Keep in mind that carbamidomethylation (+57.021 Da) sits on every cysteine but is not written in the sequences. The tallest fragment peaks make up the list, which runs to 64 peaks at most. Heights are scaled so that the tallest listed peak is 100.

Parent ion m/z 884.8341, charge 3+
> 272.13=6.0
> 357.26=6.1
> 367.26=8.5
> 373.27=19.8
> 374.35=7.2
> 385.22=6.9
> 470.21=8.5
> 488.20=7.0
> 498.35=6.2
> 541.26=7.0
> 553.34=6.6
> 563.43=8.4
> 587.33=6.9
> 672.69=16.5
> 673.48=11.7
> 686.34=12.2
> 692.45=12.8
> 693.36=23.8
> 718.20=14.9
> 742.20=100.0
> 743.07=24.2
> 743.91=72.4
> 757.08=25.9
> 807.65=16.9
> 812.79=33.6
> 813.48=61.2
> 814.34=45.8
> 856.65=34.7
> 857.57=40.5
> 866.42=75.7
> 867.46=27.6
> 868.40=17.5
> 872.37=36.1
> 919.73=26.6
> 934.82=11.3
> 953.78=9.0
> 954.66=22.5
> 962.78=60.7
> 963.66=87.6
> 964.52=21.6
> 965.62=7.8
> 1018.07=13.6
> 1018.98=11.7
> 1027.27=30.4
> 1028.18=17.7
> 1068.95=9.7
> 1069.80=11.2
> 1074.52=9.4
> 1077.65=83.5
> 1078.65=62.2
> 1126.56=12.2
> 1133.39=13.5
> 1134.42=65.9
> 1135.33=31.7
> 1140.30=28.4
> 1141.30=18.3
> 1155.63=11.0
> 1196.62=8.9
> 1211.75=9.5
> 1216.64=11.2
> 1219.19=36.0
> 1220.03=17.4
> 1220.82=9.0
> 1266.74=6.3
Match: TIGILTKPDLVDK[+42.0106]GTEDKVVDVVR (45%) / TIGILTKPDLVDKGTEDK[+42.0106]VVDVVR (25%)
Observed mass: 2651.480 Da
Marked peaks (first sequence): 272.13 b3; 357.26 a4; 367.26 b4-H2O; 373.27 y3; 374.35 y3 iso1; 385.22 b4; 488.20 y4; 498.35 b5; 587.33 y5; 686.34 y6; 757.08 y20+++; 813.48 y22+++; 857.57 y15++; 954.66 y17-H2O++; 963.66 y17++; 1027.27 y18++; 1134.42 y20++; 1216.64 y11; 1266.74 b12

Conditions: Sample species: Homo sapiens. Recorded for this sample: strain: 293T; material: cell lysate; extract: streptavidin affinity purification. Proteolytic enzyme: trypsin. MS used: LTQ Orbitrap Velos. Fragment masses are of low resolution, good to about 0.5 m/z.